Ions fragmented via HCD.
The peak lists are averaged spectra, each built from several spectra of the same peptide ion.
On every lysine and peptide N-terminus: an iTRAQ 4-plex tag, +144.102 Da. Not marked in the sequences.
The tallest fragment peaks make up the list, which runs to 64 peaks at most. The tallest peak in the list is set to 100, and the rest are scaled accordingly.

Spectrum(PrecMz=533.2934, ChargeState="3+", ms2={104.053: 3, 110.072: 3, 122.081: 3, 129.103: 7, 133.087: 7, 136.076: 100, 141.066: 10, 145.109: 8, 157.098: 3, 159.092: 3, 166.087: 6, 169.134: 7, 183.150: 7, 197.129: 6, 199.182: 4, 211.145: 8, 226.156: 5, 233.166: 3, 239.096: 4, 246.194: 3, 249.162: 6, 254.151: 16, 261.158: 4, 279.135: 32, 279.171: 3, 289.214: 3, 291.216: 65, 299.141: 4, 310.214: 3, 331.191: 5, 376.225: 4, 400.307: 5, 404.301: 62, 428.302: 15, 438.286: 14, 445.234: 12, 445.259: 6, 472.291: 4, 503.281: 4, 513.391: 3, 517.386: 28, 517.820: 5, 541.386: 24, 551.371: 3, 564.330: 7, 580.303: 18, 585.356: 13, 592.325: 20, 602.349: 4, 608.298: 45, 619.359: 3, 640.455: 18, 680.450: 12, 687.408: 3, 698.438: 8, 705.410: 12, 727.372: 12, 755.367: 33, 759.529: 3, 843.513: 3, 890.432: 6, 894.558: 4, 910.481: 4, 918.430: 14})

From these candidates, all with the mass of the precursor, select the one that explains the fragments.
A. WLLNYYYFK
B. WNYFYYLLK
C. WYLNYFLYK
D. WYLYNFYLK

Answer: B
Series b and y, matched ions: 3 for A, 10 for B, 2 for C and 3 for D.

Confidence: near certain, 99%
Annotation: {"immonium Y": 136.076, "intact tag": 145.109, "immonium W": 159.092, "y(1)": 291.216, "b(1)": 331.191, "y(2)": 404.301, "b(2)": 445.234, "y(3)": 517.386, "a(3)": 580.303, "b(3)": 608.298, "y(4)": 680.450, "a(4)": 727.372, "b(4)": 755.367, "y(5)": 843.513, "a(5)": 890.432, "b(5)": 918.430}